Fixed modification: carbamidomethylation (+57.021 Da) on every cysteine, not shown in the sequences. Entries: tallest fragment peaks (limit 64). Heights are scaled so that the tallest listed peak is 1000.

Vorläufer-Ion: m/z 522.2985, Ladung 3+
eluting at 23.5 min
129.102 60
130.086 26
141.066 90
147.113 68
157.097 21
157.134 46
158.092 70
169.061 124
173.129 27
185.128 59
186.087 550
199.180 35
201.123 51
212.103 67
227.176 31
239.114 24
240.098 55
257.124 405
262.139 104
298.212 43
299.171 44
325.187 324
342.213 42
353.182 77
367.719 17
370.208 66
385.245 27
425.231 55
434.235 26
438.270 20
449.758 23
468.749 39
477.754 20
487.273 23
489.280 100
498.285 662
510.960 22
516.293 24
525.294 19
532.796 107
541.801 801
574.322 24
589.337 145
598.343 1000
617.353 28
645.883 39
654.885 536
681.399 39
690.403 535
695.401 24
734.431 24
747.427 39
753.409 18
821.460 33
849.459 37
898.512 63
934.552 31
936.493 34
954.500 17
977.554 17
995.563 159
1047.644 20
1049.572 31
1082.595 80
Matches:
1. ANALLSPPRAPSKDK | 0.99
PTMs: none | Matched intensity: 86% | Bonds covered: 10 of 14 | Observed mass: 1563.874 Da | Residues the ladder does not order: P8-A10, P11-K13
What each peak is: 147.113: y1, 262.139: y2, 574.322: y5, 898.512: y8, 449.758: y8²⁺, 995.563: y9, 498.285: y9²⁺, 1082.595: y10, 541.801: y10²⁺, 598.343: y11²⁺, 654.885: y12²⁺, 690.403: y13²⁺, 747.427: y14²⁺, 186.087: b2, 257.124: b3, 370.208: b4, 129.102: y1-H2O, 130.086: y1-NH3, 977.554: y9-H2O, 489.280: y9-H2O²⁺, 532.796: y10-H2O²⁺, 589.337: y11-H2O²⁺, 645.883: y12-H2O²⁺, 681.399: y13-H2O²⁺, 169.061: b2-NH3, 239.114: b3-H2O, 240.098: b3-NH3, 353.182: b4-NH3, 158.092: a2, 342.213: a4, 516.293: prec-H2O³⁺, 157.134: internal AL-CO, 173.129: internal LS-CO, 185.128: internal AL, 199.180: internal LL-CO, 201.123: internal LS, 227.176: internal LL, 298.212: internal ALL, 299.171: internal NAL, 385.245: internal ALLS

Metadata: Sample details: run type: standard. Fragmentation type: HCD. The sample consists of synthetic peptides.